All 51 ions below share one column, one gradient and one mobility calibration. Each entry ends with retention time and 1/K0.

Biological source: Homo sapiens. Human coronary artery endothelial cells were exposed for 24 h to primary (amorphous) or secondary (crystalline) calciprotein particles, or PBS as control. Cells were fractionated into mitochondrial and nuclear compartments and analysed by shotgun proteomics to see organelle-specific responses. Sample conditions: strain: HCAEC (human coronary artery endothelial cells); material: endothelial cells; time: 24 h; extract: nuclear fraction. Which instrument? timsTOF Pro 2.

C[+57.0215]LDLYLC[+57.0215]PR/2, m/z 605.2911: 31.4 min, 1/K0 0.910
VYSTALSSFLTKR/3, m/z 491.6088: 31.0 min, 1/K0 0.815
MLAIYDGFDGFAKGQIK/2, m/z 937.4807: 41.2 min, 1/K0 1.199
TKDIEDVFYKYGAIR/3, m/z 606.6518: 30.9 min, 1/K0 0.864
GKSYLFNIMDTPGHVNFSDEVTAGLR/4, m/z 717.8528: 44.2 min, 1/K0 0.941
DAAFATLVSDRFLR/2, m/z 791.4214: 42.4 min, 1/K0 1.109
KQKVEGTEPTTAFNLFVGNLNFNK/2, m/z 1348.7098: 43.1 min, 1/K0 1.365
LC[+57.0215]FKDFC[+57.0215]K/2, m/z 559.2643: 19.3 min, 1/K0 0.878
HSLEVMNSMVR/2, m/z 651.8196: 19.1 min, 1/K0 0.962
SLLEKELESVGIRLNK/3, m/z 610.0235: 41.0 min, 1/K0 0.918
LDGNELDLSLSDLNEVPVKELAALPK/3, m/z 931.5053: 50.9 min, 1/K0 1.108
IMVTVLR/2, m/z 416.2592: 30.7 min, 1/K0 0.783
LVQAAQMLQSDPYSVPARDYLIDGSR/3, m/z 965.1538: 42.1 min, 1/K0 1.051
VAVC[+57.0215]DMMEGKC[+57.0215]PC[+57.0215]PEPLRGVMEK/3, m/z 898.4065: 31.7 min, 1/K0 1.008
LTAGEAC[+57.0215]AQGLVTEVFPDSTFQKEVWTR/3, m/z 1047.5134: 46.3 min, 1/K0 1.098
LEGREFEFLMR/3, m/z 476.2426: 33.3 min, 1/K0 0.770
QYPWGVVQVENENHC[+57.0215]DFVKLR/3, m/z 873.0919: 36.3 min, 1/K0 1.037
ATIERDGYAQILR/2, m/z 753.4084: 21.1 min, 1/K0 1.032
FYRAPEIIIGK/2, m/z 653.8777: 26.6 min, 1/K0 0.981
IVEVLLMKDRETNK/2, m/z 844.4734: 20.6 min, 1/K0 1.104
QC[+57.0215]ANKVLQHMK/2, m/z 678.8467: 8.1 min, 1/K0 1.001
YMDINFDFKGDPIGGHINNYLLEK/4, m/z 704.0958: 45.1 min, 1/K0 1.001
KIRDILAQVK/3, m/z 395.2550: 16.5 min, 1/K0 0.748
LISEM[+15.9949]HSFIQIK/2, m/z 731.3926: 24.4 min, 1/K0 1.037
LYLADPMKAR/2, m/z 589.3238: 21.2 min, 1/K0 0.958
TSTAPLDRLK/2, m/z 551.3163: 12.8 min, 1/K0 0.907
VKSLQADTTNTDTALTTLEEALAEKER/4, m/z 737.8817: 41.6 min, 1/K0 0.915
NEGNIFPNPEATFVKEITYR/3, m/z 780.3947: 44.5 min, 1/K0 1.000
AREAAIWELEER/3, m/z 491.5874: 24.5 min, 1/K0 0.772
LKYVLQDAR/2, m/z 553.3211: 13.9 min, 1/K0 0.895
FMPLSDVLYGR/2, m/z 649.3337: 42.6 min, 1/K0 0.964
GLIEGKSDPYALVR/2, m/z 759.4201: 26.3 min, 1/K0 1.052
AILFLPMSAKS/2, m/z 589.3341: 41.5 min, 1/K0 0.893
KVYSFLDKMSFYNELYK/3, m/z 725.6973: 40.9 min, 1/K0 0.896
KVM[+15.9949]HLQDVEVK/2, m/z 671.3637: 29.7 min, 1/K0 0.969
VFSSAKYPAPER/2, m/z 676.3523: 12.4 min, 1/K0 0.977
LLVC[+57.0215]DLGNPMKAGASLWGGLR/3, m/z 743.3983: 47.6 min, 1/K0 0.930
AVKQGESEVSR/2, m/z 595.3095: 6.8 min, 1/K0 0.892
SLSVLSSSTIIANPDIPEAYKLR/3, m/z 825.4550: 43.9 min, 1/K0 1.076
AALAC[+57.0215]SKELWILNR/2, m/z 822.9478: 33.6 min, 1/K0 1.099
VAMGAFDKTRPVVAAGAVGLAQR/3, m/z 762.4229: 29.5 min, 1/K0 0.966
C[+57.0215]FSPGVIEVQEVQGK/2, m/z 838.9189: 30.6 min, 1/K0 1.064
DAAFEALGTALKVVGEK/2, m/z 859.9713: 45.8 min, 1/K0 1.168
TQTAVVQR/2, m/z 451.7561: 7.8 min, 1/K0 0.793
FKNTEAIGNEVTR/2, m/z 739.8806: 12.4 min, 1/K0 0.991
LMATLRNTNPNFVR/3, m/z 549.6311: 22.4 min, 1/K0 0.820
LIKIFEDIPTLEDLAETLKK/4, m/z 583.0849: 51.3 min, 1/K0 0.878
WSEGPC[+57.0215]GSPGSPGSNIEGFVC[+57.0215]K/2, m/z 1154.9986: 32.7 min, 1/K0 1.213
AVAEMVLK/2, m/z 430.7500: 19.2 min, 1/K0 0.783
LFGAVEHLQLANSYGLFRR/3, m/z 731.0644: 40.7 min, 1/K0 1.000
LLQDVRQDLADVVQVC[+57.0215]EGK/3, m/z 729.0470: 41.1 min, 1/K0 0.968